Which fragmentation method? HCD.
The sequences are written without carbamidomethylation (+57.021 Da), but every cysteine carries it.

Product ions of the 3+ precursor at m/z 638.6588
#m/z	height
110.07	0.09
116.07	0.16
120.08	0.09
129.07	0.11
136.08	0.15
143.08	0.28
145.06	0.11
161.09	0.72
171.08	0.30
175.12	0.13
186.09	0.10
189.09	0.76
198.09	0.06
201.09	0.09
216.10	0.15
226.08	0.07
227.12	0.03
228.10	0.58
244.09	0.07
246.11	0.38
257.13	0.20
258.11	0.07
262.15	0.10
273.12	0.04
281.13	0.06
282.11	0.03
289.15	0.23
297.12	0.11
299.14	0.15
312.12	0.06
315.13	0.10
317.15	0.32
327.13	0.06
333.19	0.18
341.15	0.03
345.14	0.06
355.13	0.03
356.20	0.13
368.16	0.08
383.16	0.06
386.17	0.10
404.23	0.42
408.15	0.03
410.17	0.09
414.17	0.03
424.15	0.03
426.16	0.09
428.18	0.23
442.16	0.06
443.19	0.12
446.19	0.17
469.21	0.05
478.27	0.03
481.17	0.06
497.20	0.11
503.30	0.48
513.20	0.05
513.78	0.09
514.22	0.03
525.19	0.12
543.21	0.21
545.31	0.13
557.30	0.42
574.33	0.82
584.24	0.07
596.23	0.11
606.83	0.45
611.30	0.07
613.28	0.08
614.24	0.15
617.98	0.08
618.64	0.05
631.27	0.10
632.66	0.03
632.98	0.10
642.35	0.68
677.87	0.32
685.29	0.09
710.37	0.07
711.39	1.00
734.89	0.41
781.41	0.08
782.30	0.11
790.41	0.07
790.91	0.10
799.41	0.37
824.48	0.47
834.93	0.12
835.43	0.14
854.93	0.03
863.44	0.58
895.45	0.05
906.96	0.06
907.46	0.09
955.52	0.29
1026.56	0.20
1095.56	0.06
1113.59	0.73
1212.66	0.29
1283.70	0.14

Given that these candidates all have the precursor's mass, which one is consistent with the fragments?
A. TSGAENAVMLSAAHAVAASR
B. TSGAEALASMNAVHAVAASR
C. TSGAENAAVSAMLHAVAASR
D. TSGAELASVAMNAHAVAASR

The answer is TSGAENAAVSAMLHAVAASR, option C.

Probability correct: 0.99
Peak annotations:
mz,ion
175.12,y1
262.15,y2
333.19,y3
404.23,y4
503.30,y5
574.33,y6
711.39,y7
356.20,y7 2+
824.48,y8
955.52,y9
478.27,y9 2+
1026.56,y10
513.78,y10 2+
1113.59,y11
557.30,y11 2+
1212.66,y12
606.83,y12 2+
1283.70,y13
642.35,y13 2+
677.87,y14 2+
734.89,y15 2+
799.41,y16 2+
834.93,y17 2+
863.44,y18 2+
906.96,y19 2+
189.09,b2
246.11,b3
317.15,b4
446.19,b5
631.27,b7
790.41,y16-H2O 2+
854.93,y18-NH3 2+
171.08,b2-H2O
228.10,b3-H2O
299.14,b4-H2O
428.18,b5-H2O
543.21,b6-NH3
614.24,b7-NH3
685.29,b8-NH3
161.09,a2
289.15,a4
632.66,precursor-H2O 3+
632.98,precursor-NH3 3+
129.07,internal GA
143.08,internal AA
145.06,internal SG
186.09,internal NA
198.09,internal SGA-H2O
201.09,internal AE
216.10,internal SGA
226.08,internal EN-H2O
244.09,internal EN
257.13,internal NAA
258.11,internal GAE
297.12,internal AEN-H2O
315.13,internal AEN
345.14,internal SGAE
386.17,internal AENA
110.07,imm(H)
790.91,y16-H2O 2+ iso1
835.43,y17 2+ iso1
907.46,y19 2+ iso1